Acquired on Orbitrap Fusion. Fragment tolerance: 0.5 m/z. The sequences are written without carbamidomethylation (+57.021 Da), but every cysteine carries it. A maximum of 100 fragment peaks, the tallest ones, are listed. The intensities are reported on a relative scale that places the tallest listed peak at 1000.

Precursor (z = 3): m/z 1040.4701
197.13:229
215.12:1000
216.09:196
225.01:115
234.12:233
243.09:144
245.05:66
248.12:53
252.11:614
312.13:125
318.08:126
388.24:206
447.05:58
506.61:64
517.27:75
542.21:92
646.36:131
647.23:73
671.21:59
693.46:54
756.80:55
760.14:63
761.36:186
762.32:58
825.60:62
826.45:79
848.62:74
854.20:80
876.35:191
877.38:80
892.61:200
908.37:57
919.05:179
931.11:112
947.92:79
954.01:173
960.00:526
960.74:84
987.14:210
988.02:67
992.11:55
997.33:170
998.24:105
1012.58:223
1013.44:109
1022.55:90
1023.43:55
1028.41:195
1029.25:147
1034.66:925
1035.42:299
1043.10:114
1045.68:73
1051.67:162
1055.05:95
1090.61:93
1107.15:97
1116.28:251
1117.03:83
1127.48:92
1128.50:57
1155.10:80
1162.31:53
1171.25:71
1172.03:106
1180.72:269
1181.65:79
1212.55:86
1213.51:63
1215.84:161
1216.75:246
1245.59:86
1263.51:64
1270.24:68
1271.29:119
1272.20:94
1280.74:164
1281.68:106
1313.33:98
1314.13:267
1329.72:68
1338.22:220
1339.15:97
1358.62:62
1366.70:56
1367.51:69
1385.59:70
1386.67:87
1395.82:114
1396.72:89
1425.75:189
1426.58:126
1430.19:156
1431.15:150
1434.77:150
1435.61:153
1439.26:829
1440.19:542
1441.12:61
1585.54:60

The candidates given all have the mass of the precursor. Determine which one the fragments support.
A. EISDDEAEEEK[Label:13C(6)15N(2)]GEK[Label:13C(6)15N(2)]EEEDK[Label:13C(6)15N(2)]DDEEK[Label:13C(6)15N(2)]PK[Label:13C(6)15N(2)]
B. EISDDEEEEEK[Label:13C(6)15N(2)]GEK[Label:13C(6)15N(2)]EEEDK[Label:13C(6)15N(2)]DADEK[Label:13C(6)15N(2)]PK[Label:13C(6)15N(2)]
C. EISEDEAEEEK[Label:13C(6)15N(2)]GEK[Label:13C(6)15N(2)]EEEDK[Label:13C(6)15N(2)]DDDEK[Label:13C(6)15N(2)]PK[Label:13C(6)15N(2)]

A.

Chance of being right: 0.99
Peaks accounted for: 252.11 y2 | 388.24 y3 | 517.27 y4 | 646.36 y5 | 761.36 y6 | 876.35 y7 | 1012.58 y8 | 1127.48 y9 | 1385.59 y11 | 693.46 y11^2 | 919.05 y15^2 | 987.14 y16^2 | 1051.67 y17^2 | 1116.28 y18^2 | 1180.72 y19^2 | 1280.74 y21^2 | 1338.22 y22^2 | 892.61 y22^3 | 1395.82 y23^2 | 1439.26 y24^2 | 960.00 y24^3 | 243.09 b2 | 760.14 b7 | 1366.70 b23^2 | 1434.77 b24^2 | 234.12 y2-H2O | 1367.51 y11-H2O | 1107.15 y18-H2O^2 | 1386.67 y23-H2O^2 | 1430.19 y24-H2O^2 | 225.01 b2-H2O | 312.13 b3-H2O | 542.21 b5-H2O | 671.21 b6-H2O | 1425.75 b24-H2O^2 | 215.12 a2 | 1034.66 prec-H2O^3 | 647.23 y5 iso1 | 762.32 y6 iso1 | 877.38 y7 iso1 | 1013.44 y8 iso1 | 1128.50 y9 iso1